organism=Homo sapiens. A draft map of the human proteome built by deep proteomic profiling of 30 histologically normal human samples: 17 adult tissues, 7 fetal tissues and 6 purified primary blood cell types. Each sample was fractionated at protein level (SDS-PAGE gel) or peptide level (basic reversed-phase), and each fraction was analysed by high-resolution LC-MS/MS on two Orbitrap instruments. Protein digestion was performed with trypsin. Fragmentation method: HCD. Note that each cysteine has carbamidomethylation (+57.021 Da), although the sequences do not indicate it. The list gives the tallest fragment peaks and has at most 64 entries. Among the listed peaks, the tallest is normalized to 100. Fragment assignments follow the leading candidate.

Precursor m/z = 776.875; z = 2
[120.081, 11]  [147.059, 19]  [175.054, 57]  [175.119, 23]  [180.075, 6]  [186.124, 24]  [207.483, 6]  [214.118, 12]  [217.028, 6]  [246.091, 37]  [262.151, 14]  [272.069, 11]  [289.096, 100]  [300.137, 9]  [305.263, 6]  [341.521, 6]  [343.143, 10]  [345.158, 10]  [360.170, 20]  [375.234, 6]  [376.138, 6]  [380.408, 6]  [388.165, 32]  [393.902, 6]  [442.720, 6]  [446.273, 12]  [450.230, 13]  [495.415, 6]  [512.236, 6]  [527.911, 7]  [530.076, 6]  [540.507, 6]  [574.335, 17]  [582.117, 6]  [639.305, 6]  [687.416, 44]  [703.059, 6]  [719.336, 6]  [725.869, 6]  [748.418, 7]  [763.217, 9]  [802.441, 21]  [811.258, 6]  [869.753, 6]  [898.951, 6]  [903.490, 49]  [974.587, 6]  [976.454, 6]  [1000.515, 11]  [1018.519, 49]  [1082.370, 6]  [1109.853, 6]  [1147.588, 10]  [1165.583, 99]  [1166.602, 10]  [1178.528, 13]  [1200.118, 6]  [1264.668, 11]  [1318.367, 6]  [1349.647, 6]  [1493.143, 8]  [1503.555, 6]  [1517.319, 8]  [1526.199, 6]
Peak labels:
120.081	imm. F
147.059	a1
175.054	b1
175.119	y1
186.124	int. NV-CO
214.118	int. NV
262.151	y2
272.069	b2-NH3
289.096	b2
360.170	a3
375.234	y3
388.165	b3
446.273	y4
574.335	y5
687.416	y6
802.441	y7
903.490	y8
1000.515	y9-H2O
1018.519	y9
1165.583	y10
Assignment: [Carbamyl]-MNVFDTDLQALSR, very strong
PTMs: carbamylation on the N-terminus; Calculated mass: 1551.7351 Da; Share of listed intensity explained: 65%; Bond coverage: 12 of 12; Protein: Sarcoplasmic/endoplasmic reticulum calcium ATPase 3 (ATP2A3, Q93084); Neutral mass: 1551.735 Da